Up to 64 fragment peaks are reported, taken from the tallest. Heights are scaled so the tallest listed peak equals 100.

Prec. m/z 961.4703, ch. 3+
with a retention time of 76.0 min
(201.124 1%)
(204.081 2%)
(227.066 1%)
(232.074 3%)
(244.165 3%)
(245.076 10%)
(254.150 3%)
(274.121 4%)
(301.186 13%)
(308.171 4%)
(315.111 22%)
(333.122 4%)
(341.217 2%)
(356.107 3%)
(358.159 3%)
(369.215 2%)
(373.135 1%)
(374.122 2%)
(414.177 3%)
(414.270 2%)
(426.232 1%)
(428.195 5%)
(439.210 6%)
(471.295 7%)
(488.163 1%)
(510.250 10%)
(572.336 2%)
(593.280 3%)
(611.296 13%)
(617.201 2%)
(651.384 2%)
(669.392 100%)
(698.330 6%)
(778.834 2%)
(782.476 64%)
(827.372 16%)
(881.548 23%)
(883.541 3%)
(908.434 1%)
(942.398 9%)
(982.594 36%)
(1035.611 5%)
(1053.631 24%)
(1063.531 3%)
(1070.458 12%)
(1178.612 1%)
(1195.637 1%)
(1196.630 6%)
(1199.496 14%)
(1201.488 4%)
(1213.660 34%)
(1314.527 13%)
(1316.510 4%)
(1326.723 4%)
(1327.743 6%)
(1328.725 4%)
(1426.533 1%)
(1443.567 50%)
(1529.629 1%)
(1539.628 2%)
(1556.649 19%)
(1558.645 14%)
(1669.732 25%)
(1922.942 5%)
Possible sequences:
* HGIMATSEDQEDELLC(cam)ATVIPTGLGPK | 99%
Modifications: carbamidomethylation on C16
Monoisotopic mass: 2881.3838 Da
Mass error: +1.8 ppm
Explained intensity: 90%
Bond coverage: 23 of 26
From protein: WD repeat-containing protein JIP5 (SMACR_07399, A0A8S8ZMD4)
Position in protein: 207-233
Identified fragments:
(201.124 1%) [int(TV)]
(204.081 2%) [int(C(cam)A-CO)]
(227.066 1%) [int(ED-H2O)]
(232.074 3%) [int(C(cam)A)]
(244.165 3%) [y2]
(245.076 10%) [int(ED)]
(254.150 3%) [unknown]
(274.121 4%) [int(LC(cam))]
(301.186 13%) [y3]
(308.171 4%) [b3]
(315.111 22%) [int(C(cam)AT-H2O)]
(333.122 4%) [int(C(cam)AT)]
(341.217 2%) [unknown]
(356.107 3%) [int(EDE-H2O)]
(358.159 3%) [int(DEL)]
(369.215 2%) [int(IPTG)]
(373.135 1%) [int(EDQ)]
(374.122 2%) [int(EDE)]
(414.177 3%) [unknown]
(414.270 2%) [y4]
(426.232 1%) [int(PTGLG)]
(428.195 5%) [unknown]
(439.210 6%) [b4]
(471.295 7%) [y5]
(488.163 1%) [int(DQED)]
(510.250 10%) [b5]
(572.336 2%) [y6]
(593.280 3%) [b6-H2O]
(611.296 13%) [b6]
(617.201 2%) [unknown]
(651.384 2%) [y7-H2O]
(669.392 100%) [y7]
(698.330 6%) [b7]
(778.834 2%) [b14^2]
(782.476 64%) [y8]
(827.372 16%) [b8]
(881.548 23%) [y9]
(883.541 3%) [unknown]
(908.434 1%) [unknown]
(942.398 9%) [b9]
(982.594 36%) [y10]
(1035.611 5%) [y11-H2O]
(1053.631 24%) [y11]
(1063.531 3%) [unknown]
(1070.458 12%) [b10]
(1178.612 1%) [unknown]
(1195.637 1%) [y12-H2O]
(1196.630 6%) [y12-NH3]
(1199.496 14%) [b11]
(1201.488 4%) [unknown]
(1213.660 34%) [y12]
(1314.527 13%) [b12]
(1316.510 4%) [unknown]
(1326.723 4%) [unknown]
(1327.743 6%) [unknown]
(1328.725 4%) [unknown]
(1426.533 1%) [b13-NH3]
(1443.567 50%) [b13]
(1529.629 1%) [unknown]
(1539.628 2%) [b14-NH3]
(1556.649 19%) [b14]
(1558.645 14%) [unknown]
(1669.732 25%) [b15]
(1922.942 5%) [unknown]

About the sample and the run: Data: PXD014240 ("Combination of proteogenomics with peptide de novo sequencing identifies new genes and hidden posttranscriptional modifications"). Sample: Sordaria macrospora. The sample: strain: R19027 (wild type); genotype: wild type; genome: PRJNA391581; material: mycelium; time: 7 days; medium: BMM liquid medium; method: trypsin digestion, pH 8. Proteins were cut into peptides with trypsin.